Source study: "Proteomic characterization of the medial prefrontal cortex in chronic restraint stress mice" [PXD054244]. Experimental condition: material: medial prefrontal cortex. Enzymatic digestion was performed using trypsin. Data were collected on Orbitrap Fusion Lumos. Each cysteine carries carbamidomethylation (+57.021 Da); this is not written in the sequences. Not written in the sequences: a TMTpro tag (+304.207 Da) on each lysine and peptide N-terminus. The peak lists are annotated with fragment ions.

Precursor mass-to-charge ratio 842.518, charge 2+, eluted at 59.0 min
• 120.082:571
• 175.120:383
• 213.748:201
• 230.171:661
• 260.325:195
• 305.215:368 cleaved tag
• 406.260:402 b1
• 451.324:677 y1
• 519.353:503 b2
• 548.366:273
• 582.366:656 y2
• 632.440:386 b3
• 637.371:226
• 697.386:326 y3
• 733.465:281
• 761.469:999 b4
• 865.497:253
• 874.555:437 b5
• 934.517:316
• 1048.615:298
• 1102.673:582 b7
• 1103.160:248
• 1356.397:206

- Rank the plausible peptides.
  TLLELLDMK
Assignment confidence: 0.99

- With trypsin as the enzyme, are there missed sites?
  Zero missed sites.

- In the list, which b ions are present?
  b1, b2, b3, b4, b5 and b7.

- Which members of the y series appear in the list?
  y1, y2 and y3.